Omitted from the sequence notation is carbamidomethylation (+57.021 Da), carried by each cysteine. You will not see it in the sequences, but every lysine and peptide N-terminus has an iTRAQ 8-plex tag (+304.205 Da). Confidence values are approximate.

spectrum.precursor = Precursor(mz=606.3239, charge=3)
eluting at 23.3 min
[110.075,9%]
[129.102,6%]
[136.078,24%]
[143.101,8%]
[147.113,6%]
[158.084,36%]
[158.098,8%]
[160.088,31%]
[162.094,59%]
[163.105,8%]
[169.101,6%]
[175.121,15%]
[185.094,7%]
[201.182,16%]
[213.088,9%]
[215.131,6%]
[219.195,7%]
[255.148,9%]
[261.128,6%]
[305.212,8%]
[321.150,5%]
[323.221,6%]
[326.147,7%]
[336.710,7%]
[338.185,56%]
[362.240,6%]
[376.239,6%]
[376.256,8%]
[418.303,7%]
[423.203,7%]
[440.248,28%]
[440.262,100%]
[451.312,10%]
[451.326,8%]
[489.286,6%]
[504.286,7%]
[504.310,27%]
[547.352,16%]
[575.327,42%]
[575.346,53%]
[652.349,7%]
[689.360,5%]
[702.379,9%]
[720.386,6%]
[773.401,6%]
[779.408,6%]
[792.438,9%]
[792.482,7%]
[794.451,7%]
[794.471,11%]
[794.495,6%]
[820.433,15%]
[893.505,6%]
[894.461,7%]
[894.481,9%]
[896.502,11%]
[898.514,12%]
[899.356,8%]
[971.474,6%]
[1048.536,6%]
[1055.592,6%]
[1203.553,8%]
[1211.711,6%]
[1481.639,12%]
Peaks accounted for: y1 = 175.121, y4 = 440.262, y6 = 652.349, y8 = 820.433, y10 = 1048.536, b1 = 376.256, b3 = 504.310, b4 = 575.346, y2-17 = 255.148, a4 = 547.352, whole tag = 305.212
Interpretation: AAGAPPPMPAPDPAPR (near certain, 99%)
Modifications: only the fixed ones | Chemical formula: C74[13C]7H129N22[15N]O22S | Calculated monoisotopic mass: 1815.9608 Da | Precursor mass error: -6.0 ppm | Intensity explained: 30% | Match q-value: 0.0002 | Protein match: ASPSCR1 tether for SLC2A4, UBX domain containing (ASPSCR1, A0ABI7Y162) | Position in protein: 462-477 | Protein's organism: Felis catus | Observed mass: 1815.950 Da

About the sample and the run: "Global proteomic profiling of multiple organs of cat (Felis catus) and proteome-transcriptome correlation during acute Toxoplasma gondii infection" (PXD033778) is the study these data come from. The sample under study is from Felis catus. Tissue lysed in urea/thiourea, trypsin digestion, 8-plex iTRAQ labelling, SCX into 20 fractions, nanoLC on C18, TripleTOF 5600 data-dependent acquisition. Experimental condition: time: 7 days post-infection. The proteins underwent trypsin digestion. Note that the instrument was TripleTOF 5600.